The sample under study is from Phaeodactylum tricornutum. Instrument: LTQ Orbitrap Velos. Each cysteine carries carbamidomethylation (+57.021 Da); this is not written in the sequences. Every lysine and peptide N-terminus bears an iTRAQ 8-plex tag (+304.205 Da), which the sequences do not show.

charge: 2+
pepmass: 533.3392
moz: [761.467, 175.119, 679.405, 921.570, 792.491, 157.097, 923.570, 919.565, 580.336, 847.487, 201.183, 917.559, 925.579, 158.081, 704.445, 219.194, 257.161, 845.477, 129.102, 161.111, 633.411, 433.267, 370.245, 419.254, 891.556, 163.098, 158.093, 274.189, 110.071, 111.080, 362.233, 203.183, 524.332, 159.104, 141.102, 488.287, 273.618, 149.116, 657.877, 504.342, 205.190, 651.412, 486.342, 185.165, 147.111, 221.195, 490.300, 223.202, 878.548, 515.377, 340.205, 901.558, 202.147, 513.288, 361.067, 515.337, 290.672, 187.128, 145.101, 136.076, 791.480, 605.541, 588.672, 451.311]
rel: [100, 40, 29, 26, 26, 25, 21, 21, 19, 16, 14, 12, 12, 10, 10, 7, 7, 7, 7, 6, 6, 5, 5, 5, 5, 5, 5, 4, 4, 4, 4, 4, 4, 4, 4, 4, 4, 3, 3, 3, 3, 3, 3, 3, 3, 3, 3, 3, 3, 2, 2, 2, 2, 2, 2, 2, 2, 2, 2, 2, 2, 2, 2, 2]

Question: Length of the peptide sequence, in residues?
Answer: The peptide is 7 residues long.

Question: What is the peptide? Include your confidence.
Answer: GAFVLVR
Chance of being right: 99%

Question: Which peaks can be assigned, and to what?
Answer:
- y1-NH3, 158.093
- y1, 175.119
- y2-NH3, 257.161
- y2, 274.189
- b1, 362.233
- y3-NH3, 370.245
- b2, 433.267
- y4, 486.342
- precursor-H2O 2+, 524.332
- b3, 580.336
- y5, 633.411
- a4, 651.412
- b4, 679.405
- y6, 704.445
- b5, 792.491
- b6, 891.556

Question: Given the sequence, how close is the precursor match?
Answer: Against the calculated m/z of 533.3397, the error is -1.0 ppm.

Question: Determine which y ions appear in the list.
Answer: y1, y2, y4, y5 and y6.

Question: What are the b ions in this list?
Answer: b1, b2, b3, b4, b5 and b6.

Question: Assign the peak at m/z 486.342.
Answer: m/z 486.342 corresponds to y4, i.e. the last 4 residues (VLVR), charge 1+.